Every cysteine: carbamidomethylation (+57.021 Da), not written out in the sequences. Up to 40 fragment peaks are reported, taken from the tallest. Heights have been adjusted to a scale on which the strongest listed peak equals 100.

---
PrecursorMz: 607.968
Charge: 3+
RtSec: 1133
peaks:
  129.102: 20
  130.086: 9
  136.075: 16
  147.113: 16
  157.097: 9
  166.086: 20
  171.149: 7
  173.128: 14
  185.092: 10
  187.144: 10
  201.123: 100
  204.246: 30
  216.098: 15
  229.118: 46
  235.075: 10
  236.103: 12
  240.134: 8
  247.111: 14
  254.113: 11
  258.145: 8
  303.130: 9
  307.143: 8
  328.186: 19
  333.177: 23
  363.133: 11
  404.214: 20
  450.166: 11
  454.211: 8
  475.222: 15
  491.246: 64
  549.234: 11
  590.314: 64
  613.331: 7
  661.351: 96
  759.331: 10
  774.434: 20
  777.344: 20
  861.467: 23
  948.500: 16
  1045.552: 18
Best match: DIVM(ox)SQSPSSLAVSAGEK (confidence 0.99)
Modifications: oxidation on M4
Calculated mass: 1820.8826 Da
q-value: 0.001
Source protein: Immunoglobulin kappa variable 8-21 (Igkv8-21, A0A140T8P7)
Species: Mus musculus
Order not shown by the fragments: D1-I2, S5-S7, G16-E17
Labelled peaks:
129.102,y1-H2O
130.086,y1-NH3
147.113,y1
157.097,SP-CO internal
185.092,SP internal
201.123,a2
216.098,SQ internal
229.118,b2
235.075,M(ox)S internal
247.111,VM(ox) internal
258.145,y2-H2O
303.130,SQS internal
328.186,b3
333.177,y3
363.133,M(ox)SQ internal
404.214,y4
450.166,M(ox)SQS internal
475.222,b4
491.246,y5
590.314,y6
661.351,y7
759.331,b7-H2O
774.434,y8
777.344,b7
861.467,y9
948.500,y10
1045.552,y11

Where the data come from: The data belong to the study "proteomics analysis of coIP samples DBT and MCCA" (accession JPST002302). The sample analysed here came from Mus musculus. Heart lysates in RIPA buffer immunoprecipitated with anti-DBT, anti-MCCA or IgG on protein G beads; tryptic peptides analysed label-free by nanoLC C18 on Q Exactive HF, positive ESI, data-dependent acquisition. The sample: genotype: wild type; treatment: IgG control pull-down. The digest was prepared with trypsin. Fragment ions were generated by HCD.